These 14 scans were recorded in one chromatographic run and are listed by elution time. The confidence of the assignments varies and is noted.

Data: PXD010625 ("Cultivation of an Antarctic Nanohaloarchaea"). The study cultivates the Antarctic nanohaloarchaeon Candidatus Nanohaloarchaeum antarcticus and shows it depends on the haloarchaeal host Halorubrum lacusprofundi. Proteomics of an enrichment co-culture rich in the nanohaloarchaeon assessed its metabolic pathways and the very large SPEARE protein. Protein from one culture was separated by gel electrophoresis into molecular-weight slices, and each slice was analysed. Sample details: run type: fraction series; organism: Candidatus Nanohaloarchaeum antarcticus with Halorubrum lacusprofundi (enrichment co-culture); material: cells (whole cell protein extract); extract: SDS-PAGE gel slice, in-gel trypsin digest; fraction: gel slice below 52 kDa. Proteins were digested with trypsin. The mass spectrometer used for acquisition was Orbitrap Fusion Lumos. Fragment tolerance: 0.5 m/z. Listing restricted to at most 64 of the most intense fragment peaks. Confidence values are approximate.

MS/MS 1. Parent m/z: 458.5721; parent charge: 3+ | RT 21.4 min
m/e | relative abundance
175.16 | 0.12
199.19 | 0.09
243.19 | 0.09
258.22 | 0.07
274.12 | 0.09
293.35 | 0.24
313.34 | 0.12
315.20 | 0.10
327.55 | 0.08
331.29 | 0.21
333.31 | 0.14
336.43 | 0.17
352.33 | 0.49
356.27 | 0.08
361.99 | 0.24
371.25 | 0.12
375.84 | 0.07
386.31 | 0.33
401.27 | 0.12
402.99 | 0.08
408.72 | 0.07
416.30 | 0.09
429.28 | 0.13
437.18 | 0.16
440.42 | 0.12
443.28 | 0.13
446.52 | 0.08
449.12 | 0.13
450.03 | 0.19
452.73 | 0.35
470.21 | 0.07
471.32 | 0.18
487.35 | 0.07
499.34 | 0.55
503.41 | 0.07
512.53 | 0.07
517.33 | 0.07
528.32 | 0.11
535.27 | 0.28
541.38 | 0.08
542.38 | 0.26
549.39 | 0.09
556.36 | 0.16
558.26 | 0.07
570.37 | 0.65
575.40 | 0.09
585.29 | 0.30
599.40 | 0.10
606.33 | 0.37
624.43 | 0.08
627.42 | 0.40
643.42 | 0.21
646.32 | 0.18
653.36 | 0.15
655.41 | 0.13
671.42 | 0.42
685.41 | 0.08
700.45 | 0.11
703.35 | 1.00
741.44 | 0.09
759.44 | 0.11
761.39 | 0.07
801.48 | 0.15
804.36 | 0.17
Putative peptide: not identified

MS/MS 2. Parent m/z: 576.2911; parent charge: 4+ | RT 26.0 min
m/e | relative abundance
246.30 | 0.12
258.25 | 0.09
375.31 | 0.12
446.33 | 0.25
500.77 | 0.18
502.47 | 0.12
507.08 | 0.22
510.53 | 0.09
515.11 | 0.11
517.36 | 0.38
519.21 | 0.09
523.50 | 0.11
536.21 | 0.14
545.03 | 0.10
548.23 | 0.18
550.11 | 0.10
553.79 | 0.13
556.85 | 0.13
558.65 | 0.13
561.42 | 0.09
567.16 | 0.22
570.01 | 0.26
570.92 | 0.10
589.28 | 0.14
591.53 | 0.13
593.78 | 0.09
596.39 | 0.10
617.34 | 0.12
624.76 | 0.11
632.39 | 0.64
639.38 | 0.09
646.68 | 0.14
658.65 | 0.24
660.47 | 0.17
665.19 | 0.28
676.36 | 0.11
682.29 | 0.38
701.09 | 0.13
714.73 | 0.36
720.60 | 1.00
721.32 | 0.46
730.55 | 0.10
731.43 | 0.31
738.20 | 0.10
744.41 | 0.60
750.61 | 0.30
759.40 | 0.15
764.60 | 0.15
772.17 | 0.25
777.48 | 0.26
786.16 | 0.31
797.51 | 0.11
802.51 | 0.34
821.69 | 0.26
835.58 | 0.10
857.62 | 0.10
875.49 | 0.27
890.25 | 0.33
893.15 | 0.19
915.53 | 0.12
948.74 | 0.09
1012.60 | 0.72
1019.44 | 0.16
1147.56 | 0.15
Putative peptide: AADAGHHVLC(+57.02)EKPLAVDAAEAR selected as M+1
Conf.: confident, 99%
Assignments: [(246.30, "y2"), (258.25, "b3"), (375.31, "y3"), (446.33, "y4"), (507.08, "y10++"), (517.36, "y5"), (632.39, "y6"), (660.47, "b7"), (682.29, "y19+++"), (720.60, "y20+++"), (731.43, "y7"), (744.41, "y21+++"), (750.61, "b14++"), (759.40, "b8"), (772.17, "y14++"), (786.16, "b15++"), (802.51, "y8"), (821.69, "y15++"), (835.58, "b16++"), (890.25, "y16++"), (893.15, "b17++"), (915.53, "y9"), (1012.60, "y10")]

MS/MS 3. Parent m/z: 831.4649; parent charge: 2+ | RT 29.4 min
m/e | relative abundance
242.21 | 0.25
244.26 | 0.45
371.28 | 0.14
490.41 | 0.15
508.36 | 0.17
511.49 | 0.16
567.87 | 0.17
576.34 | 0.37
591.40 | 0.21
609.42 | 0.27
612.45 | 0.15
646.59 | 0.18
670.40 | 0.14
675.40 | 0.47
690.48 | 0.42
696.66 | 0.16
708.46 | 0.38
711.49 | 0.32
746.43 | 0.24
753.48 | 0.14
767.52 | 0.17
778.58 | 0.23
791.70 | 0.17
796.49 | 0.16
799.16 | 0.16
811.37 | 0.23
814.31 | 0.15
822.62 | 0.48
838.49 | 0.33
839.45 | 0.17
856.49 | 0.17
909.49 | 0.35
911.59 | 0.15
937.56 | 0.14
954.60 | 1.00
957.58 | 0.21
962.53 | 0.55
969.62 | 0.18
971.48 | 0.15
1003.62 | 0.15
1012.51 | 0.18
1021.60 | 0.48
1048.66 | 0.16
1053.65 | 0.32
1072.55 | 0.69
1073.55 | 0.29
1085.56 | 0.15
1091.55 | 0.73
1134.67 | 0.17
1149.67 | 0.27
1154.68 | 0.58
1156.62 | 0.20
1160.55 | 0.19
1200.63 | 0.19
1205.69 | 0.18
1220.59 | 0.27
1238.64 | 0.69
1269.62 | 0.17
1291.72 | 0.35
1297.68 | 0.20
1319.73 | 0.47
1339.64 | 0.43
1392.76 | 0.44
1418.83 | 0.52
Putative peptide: (+57.02)-VITHTVPSELANVPK
Conf.: likely, 70%
Assignments: [(242.21, "a2"), (244.26, "y2"), (371.28, "b3"), (490.41, "b4-H2O"), (508.36, "b4"), (511.49, "b9++"), (567.87, "b10++"), (591.40, "b5-H2O"), (609.42, "b5"), (646.59, "y12++"), (690.48, "b6-H2O"), (708.46, "b6"), (753.48, "y7-NH3 or y14++"), (822.62, "parent-H2O++"), (937.56, "y9-NH3"), (954.60, "y9"), (1003.62, "b9-H2O"), (1021.60, "b9"), (1053.65, "y10"), (1134.67, "b10"), (1154.68, "y11"), (1205.69, "b11"), (1291.72, "y12"), (1319.73, "b12"), (1392.76, "y13"), (1418.83, "b13")]

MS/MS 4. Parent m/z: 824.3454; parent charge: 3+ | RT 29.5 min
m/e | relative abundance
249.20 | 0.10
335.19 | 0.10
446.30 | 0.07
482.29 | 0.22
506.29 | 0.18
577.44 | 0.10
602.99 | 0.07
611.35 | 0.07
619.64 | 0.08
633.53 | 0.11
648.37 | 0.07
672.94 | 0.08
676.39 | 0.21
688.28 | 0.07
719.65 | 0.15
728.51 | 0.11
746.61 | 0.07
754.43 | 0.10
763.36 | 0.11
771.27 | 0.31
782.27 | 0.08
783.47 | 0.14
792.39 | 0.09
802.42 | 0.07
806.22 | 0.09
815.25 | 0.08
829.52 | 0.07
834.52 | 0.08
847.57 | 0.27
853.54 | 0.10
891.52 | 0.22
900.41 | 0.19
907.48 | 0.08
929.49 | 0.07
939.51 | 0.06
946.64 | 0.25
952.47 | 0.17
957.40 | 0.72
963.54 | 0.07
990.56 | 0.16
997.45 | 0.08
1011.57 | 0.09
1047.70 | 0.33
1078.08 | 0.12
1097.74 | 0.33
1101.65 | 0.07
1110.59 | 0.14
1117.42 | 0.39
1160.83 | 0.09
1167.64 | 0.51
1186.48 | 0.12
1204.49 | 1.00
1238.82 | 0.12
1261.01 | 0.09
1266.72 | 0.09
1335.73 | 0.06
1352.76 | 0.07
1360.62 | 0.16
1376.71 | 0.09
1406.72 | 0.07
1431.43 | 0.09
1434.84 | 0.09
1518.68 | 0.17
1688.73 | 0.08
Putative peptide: FEPGDHVAVSAGVSC(+57.02)GEC(+57.02)EFC(+57.02)R selected as M+1
Conf.: confident, 99%
Assignments: [(249.20, "a2"), (335.19, "y2"), (482.29, "y3"), (602.99, "y9++"), (611.35, "y4"), (754.43, "a7"), (771.27, "y5"), (782.27, "b7"), (853.54, "b8"), (900.41, "y6"), (939.51, "y7-H2O"), (952.47, "b9"), (957.40, "y7"), (1011.57, "a10 or y18-H2O++"), (1097.74, "y20++"), (1110.59, "b11"), (1117.42, "y8"), (1167.64, "b12"), (1186.48, "y9-H2O"), (1204.49, "y9"), (1266.72, "b13"), (1335.73, "b14-H2O"), (1360.62, "y11"), (1518.68, "y13"), (1688.73, "y15")]

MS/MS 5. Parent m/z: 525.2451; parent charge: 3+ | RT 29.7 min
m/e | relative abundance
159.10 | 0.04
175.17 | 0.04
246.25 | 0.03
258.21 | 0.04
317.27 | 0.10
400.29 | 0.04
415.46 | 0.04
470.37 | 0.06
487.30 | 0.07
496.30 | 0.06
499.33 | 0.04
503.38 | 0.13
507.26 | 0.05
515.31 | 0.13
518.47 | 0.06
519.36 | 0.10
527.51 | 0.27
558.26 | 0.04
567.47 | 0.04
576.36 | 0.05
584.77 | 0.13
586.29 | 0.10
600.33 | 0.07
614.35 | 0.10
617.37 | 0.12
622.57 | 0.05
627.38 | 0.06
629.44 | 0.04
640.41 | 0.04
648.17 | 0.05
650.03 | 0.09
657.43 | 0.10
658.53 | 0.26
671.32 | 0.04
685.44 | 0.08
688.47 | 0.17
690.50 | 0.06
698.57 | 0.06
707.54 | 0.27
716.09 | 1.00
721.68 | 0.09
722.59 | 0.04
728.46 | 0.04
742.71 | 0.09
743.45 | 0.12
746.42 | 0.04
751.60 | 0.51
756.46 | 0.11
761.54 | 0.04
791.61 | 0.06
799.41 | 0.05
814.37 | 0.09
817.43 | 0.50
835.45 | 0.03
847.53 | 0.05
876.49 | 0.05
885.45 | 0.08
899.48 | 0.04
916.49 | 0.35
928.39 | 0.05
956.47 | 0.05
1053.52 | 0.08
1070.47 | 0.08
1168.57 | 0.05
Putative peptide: AADFDHVEANWAAR selected as M+1
Conf.: confident, 99%
Assignments: [(175.17, "y1"), (246.25, "y2"), (258.21, "b3"), (317.27, "y3"), (400.29, "y7-H2O++"), (503.38, "y4"), (527.51, "y9++"), (584.77, "y10++"), (600.33, "y5-NH3"), (617.37, "y5"), (657.43, "b6"), (658.53, "y11++"), (688.47, "y6"), (716.09, "y12++"), (751.60, "y13++"), (756.46, "b7"), (799.41, "y7-H2O"), (817.43, "y7"), (885.45, "b8"), (899.48, "y8-NH3"), (916.49, "y8"), (956.47, "b9"), (1070.47, "b10"), (1168.57, "y10")]

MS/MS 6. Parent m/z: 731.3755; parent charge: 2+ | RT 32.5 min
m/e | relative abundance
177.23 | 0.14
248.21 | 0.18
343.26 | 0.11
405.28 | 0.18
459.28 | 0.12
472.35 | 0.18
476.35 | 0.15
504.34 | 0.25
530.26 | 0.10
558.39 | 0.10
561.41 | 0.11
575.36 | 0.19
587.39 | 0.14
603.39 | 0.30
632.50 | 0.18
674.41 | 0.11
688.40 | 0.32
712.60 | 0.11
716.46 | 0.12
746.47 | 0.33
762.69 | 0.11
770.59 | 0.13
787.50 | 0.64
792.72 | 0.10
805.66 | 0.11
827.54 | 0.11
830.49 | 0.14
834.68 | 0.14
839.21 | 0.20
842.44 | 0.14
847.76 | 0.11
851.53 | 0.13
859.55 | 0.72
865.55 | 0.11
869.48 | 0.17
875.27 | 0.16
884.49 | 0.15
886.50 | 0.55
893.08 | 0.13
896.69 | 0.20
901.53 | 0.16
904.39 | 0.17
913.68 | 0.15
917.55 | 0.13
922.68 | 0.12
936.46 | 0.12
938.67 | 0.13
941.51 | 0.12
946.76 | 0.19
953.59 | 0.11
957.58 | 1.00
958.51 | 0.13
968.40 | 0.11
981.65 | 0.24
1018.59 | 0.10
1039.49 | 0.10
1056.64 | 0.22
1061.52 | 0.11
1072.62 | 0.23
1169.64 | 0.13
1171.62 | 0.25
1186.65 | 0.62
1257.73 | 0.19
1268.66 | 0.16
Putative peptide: AAFDVAVVTDEPAR selected as M+1
Conf.: confident, 99%
Assignments: [(343.26, "y3"), (405.28, "b4"), (472.35, "y4"), (476.35, "a5"), (504.34, "b5"), (575.36, "b6"), (587.39, "y5"), (674.41, "b7"), (688.40, "y6"), (787.50, "y7"), (869.48, "y8-NH3"), (886.50, "y8"), (957.58, "y9"), (958.51, "y9 isotope"), (1056.64, "y10"), (1171.62, "y11"), (1268.66, "b13-H2O")]

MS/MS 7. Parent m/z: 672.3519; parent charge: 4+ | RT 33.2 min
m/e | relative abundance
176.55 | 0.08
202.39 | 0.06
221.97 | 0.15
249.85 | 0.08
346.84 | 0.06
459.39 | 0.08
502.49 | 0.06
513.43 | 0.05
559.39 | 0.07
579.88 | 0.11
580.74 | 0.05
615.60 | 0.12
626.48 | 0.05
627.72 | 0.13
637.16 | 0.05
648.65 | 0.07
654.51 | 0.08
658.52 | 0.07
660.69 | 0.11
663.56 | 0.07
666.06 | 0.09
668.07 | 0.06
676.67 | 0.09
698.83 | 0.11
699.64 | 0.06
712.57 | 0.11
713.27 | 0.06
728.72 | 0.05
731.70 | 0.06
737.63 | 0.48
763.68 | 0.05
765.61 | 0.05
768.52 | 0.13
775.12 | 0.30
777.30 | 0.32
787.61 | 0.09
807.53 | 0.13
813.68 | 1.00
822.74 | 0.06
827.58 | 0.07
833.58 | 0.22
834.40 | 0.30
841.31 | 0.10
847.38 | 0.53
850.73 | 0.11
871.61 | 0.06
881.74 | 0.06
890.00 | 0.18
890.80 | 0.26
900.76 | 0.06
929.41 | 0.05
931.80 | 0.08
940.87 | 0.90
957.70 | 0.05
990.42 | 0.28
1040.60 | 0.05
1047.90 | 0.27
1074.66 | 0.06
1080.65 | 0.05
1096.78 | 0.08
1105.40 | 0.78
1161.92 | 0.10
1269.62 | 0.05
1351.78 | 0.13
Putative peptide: FTDIDDVTLIEKEREIAAINSHR selected as M+1
Conf.: confident, 99%
Assignments: [(513.43, "y4"), (626.48, "y5"), (627.72, "y16+++"), (648.65, "y11++"), (660.69, "y17+++"), (698.83, "y18+++"), (712.57, "y12++"), (768.52, "y7"), (775.12, "y20+++"), (777.30, "y13++"), (833.58, "y14++"), (890.00, "y15++"), (940.87, "y16++"), (990.42, "y17++"), (1047.90, "y18++"), (1105.40, "y19++"), (1161.92, "y20++"), (1269.62, "y22++")]

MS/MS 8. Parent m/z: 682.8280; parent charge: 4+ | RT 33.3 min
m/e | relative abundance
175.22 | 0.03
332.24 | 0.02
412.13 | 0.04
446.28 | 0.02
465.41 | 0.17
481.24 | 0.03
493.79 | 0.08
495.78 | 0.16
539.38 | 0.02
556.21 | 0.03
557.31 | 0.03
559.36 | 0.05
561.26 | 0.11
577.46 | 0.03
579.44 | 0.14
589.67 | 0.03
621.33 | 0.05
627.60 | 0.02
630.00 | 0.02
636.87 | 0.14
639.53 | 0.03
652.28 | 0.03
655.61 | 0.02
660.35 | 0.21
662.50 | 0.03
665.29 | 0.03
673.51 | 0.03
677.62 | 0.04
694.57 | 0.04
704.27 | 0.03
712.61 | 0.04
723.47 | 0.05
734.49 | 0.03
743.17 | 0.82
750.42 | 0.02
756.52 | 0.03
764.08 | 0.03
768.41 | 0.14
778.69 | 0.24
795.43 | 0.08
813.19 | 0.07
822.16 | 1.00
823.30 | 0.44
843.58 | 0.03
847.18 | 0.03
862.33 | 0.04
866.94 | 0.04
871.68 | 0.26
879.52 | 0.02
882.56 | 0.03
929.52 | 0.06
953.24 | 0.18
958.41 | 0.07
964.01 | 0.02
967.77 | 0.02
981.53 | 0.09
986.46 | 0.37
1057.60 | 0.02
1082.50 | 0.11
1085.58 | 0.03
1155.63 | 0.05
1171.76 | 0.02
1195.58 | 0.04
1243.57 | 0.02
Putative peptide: RSSDDVYYVSAPDDLDGVVDRVER selected as M+1
Conf.: confident, 99%
Assignments: [(175.22, "y1"), (446.28, "b4"), (465.41, "y8++"), (493.79, "b8++"), (495.78, "y13+++"), (559.36, "y4"), (561.26, "b5"), (579.44, "y10++"), (636.87, "y11++"), (660.35, "b6"), (694.57, "y12++"), (743.17, "y13++"), (778.69, "y14++"), (795.43, "a7"), (822.16, "y15++"), (871.68, "y16++"), (929.52, "y8"), (953.24, "y17++"), (958.41, "a8"), (986.46, "b8"), (1085.58, "b9"), (1243.57, "b11")]

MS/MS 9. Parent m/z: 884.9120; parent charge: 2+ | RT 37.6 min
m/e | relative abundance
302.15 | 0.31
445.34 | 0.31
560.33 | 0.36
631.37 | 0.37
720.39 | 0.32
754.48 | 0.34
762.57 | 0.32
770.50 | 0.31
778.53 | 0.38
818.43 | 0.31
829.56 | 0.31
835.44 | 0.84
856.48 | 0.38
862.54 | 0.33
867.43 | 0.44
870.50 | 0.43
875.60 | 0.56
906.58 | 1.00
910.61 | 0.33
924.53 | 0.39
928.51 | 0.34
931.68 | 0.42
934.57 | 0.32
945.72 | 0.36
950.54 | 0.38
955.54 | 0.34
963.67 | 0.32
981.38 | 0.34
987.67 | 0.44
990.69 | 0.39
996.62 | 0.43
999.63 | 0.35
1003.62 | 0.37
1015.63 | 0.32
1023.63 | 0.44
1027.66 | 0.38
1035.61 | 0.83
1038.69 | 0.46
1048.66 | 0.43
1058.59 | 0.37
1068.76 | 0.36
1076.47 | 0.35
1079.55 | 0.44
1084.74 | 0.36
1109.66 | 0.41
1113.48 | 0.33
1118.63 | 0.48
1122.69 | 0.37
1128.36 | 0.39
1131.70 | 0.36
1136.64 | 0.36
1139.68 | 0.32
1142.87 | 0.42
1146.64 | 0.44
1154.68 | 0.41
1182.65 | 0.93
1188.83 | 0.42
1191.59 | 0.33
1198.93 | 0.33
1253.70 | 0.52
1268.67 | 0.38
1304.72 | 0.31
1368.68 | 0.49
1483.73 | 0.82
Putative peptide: VWDDAFEAGFAD(+57.02)VAAK
Conf.: possible, 45%
Also possible: VWDDAFEAGFADVAAK(+57.02) - unlikely, 10%
Assignments under the best match: [(560.33, "y5"), (631.37, "y6"), (778.53, "y7"), (835.44, "y8"), (906.58, "y9"), (1035.61, "y10"), (1182.65, "y11"), (1191.59, "b11-H2O"), (1253.70, "y12"), (1368.68, "y13"), (1483.73, "y14")]

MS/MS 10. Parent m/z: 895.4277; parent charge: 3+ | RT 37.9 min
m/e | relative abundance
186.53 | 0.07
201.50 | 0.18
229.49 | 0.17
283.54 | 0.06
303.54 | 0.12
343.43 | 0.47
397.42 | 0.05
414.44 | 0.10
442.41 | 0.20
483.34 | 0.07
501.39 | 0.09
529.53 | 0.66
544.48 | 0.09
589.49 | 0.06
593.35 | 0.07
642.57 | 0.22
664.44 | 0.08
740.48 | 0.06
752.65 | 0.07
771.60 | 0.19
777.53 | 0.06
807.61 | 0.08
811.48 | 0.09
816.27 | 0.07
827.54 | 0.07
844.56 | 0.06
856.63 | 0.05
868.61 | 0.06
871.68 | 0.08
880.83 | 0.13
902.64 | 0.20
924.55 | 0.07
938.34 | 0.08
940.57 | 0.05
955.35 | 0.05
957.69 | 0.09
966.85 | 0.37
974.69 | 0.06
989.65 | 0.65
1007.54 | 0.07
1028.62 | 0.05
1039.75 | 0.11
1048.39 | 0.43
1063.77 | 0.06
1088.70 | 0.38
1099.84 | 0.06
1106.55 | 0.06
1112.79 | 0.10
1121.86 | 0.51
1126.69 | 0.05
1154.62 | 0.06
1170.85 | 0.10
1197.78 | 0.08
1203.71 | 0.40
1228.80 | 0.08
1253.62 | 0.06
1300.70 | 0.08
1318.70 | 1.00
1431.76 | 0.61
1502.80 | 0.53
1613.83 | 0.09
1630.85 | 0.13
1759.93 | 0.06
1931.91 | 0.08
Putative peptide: DLNVFYGDEQAIDDVSMEIPEKR selected as M+1
Conf.: probable, 95%
Assignments: [(229.49, "b2"), (303.54, "y2"), (343.43, "b3"), (414.44, "y3-H2O or a4"), (442.41, "b4"), (529.53, "y4"), (544.48, "y14+++"), (589.49, "b5"), (642.57, "y5"), (752.65, "b6"), (771.60, "y6"), (816.27, "y14++"), (871.68, "y15-H2O++"), (880.83, "y15++"), (902.64, "y7"), (924.55, "b8"), (938.34, "y16++"), (966.85, "y17++"), (989.65, "y8"), (1048.39, "y18++"), (1088.70, "y9"), (1112.79, "y19-H2O++"), (1121.86, "y19++"), (1126.69, "b20++"), (1203.71, "y10"), (1300.70, "y11-H2O"), (1318.70, "y11"), (1431.76, "y12"), (1502.80, "y13"), (1613.83, "y14-NH3"), (1630.85, "y14"), (1759.93, "y15"), (1931.91, "y17")]

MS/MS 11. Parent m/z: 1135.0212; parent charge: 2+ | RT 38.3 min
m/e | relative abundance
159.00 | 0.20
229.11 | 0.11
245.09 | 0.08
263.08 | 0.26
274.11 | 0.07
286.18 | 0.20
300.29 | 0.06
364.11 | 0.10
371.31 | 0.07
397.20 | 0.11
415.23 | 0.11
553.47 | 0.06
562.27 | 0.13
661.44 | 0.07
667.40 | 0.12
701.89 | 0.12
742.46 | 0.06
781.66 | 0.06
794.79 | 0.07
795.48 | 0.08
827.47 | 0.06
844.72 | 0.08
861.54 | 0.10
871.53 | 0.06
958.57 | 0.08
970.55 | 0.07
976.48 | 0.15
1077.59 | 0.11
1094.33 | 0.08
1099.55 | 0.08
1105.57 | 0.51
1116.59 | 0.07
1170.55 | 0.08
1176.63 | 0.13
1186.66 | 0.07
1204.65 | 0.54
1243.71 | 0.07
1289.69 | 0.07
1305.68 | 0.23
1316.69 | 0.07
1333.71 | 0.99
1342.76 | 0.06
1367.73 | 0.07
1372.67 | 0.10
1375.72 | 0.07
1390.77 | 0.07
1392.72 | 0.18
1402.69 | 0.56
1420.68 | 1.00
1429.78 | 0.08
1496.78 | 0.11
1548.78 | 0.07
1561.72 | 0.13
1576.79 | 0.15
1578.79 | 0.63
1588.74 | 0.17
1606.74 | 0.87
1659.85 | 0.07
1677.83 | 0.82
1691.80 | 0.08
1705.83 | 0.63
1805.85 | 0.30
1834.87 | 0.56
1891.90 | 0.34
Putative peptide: YAEVLERDEVESWVEGIDE selected as M+2
Conf.: confident, 99%
Assignments: [(159.00, "Imm-W"), (245.09, "y2-H2O"), (263.08, "y2"), (364.11, "b3"), (415.23, "y4-H2O"), (553.47, "b9++"), (562.27, "y5"), (661.44, "y6"), (667.40, "b11++"), (701.89, "b12-H2O++"), (861.54, "b7"), (958.57, "b8-H2O"), (976.48, "b8"), (1077.59, "a9"), (1105.57, "b9"), (1176.63, "a10"), (1186.66, "b10-H2O"), (1204.65, "b10"), (1305.68, "a11"), (1316.69, "b11-NH3"), (1333.71, "b11"), (1392.72, "a12"), (1402.69, "b12-H2O"), (1420.68, "b12"), (1578.79, "a13"), (1588.74, "b13-H2O"), (1606.74, "b13"), (1677.83, "a14"), (1691.80, "y14"), (1705.83, "b14"), (1834.87, "b15"), (1891.90, "b16")]

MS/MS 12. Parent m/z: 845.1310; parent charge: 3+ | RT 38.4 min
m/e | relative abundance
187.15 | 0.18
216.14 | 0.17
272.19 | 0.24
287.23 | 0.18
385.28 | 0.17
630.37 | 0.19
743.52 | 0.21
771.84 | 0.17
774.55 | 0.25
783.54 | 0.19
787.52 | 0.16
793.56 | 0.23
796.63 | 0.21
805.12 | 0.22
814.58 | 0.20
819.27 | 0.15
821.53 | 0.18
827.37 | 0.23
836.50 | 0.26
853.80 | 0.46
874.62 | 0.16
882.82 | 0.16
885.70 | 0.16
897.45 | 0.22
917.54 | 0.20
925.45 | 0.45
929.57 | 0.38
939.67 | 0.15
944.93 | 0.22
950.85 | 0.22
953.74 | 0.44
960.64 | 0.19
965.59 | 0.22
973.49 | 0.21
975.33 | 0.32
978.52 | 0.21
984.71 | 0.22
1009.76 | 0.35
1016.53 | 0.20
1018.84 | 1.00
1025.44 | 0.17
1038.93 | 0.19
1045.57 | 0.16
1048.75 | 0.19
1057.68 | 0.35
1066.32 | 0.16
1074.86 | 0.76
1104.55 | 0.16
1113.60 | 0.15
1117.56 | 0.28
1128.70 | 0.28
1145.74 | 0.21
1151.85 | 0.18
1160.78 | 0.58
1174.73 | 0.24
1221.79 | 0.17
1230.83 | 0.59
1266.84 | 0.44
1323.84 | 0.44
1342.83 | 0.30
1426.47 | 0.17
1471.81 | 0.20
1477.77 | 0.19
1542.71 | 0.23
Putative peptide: TLGLLSVGSPHELTAQGELAATVLR
Conf.: probable, 90%
Assignments: [(187.15, "a2"), (272.19, "b3"), (385.28, "b4"), (630.37, "y6"), (743.52, "y7"), (805.12, "y15++"), (853.80, "y16++"), (925.45, "y18++ or b10"), (929.57, "y9"), (975.33, "y19++"), (1009.76, "y20-H2O++"), (1018.84, "y20++"), (1057.68, "y10"), (1066.32, "y21-H2O++"), (1128.70, "y11"), (1342.83, "y13"), (1471.81, "y14")]

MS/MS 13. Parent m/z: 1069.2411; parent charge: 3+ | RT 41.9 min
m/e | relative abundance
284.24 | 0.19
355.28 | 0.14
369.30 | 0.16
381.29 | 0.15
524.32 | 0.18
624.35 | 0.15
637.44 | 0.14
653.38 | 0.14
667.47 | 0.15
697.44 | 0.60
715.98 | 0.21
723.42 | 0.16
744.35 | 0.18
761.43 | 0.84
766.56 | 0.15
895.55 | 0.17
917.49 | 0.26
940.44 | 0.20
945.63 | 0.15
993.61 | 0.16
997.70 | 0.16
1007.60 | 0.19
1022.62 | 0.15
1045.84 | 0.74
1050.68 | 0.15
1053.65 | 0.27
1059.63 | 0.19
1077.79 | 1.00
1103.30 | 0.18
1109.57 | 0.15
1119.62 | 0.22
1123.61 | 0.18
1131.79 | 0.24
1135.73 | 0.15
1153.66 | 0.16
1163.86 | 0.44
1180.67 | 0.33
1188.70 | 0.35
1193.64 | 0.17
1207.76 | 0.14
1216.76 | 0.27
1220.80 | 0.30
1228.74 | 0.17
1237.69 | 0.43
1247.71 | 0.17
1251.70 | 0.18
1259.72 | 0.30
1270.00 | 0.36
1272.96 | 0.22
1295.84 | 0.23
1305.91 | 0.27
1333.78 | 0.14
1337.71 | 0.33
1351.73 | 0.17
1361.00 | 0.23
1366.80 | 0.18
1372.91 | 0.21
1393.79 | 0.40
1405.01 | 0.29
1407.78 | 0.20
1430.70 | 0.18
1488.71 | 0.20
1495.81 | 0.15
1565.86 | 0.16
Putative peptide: LLGIAQAVLGDPSLVVLDEPASGLDPGM(+15.99)RER selected as M+1
Conf.: likely, 65%
Also possible: LLGIAQAVLGDPSLVVLDEPASGLDP(+15.99)GMRER selected as M+1 - unlikely, 10%
Assignments under the best match: [(284.24, "b3"), (369.30, "a4"), (381.29, "y6++"), (667.47, "b7"), (744.35, "y6-NH3"), (761.43, "y6"), (766.56, "b8"), (1077.79, "y20++"), (1163.86, "y22++"), (1270.00, "y24++"), (1405.01, "y27++"), (1430.70, "y13")]

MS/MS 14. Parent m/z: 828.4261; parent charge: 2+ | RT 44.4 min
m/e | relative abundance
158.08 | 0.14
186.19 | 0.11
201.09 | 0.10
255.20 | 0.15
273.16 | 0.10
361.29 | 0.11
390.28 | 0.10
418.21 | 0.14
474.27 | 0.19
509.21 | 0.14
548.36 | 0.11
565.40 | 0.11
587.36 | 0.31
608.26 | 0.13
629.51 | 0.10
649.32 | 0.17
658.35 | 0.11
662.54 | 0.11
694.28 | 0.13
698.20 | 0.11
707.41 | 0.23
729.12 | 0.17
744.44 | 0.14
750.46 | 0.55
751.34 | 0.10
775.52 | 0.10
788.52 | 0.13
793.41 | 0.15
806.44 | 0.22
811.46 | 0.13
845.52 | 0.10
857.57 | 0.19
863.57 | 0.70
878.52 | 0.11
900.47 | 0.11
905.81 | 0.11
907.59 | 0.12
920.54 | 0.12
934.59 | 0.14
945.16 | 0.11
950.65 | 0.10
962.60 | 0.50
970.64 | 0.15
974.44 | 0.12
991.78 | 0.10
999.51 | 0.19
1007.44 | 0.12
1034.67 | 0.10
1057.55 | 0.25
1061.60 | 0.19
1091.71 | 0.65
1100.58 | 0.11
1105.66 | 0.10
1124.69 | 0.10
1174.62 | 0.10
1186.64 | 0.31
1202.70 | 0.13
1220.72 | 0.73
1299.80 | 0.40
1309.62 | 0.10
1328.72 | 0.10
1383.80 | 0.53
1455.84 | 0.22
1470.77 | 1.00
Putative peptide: (+57.02)-GASYEEVLYLLWR
Conf.: likely, 70%
Assignments: [(158.08, "a2 or y1-NH3"), (186.19, "b2"), (255.20, "b3-H2O"), (273.16, "b3"), (361.29, "y2"), (418.21, "b4-H2O"), (474.27, "y3"), (565.40, "b5"), (587.36, "y4"), (694.28, "b6"), (750.46, "y5"), (751.34, "y5 isotope"), (793.41, "b7"), (845.52, "y6-H2O"), (863.57, "y6"), (962.60, "y7"), (1091.71, "y8"), (1202.70, "y9-H2O"), (1220.72, "y9"), (1383.80, "y10"), (1470.77, "y11")]